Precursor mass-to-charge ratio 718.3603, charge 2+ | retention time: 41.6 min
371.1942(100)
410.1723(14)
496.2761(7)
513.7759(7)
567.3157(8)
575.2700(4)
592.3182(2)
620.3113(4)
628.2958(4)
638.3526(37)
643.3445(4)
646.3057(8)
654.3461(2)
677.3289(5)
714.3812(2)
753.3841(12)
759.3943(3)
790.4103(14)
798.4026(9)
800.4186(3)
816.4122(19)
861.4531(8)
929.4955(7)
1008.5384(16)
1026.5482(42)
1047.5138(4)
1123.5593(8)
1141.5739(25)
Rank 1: FFDPLGLASDPEK (firm, 99%)
Modified residues: none
Chemical formula: C67H98N14O21
Theoretical neutral mass: 1434.7031 Da
Precursor error: +2.1 ppm
Share of listed intensity explained: 79%
Backbone bonds with an ion: 7 of 12
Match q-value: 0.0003
Measured neutral mass: 1434.706 Da
Stretches of unproven order: S9-K13
Assigned peaks:
  371.1942 y7-H2O^2
  1026.5482 y10
  1141.5739 y11
  816.4122 y8
  1008.5384 y10-H2O
  410.1723 b3
  790.4103 b7
  798.4026 y8-H2O
  646.3057 y6
  861.4531 b8
  1123.5593 y11-H2O
  513.7759 y10^2
  929.4955 y9
  677.3289 b6
  575.2700 y5
  620.3113 b5
  628.2958 y6-H2O
  759.3943 y7
  592.3182 a5

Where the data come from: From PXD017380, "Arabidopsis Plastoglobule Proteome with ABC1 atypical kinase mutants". Taxonomy: Arabidopsis thaliana. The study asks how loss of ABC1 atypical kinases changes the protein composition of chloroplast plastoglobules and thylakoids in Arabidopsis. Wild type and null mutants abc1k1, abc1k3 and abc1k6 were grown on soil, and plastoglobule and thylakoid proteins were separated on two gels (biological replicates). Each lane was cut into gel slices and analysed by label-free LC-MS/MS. The sample: strain: Col-0; time: 2.5 weeks growth; medium: soil, 16 hour photoperiod. Protease used: trypsin. Data were collected on Q Exactive.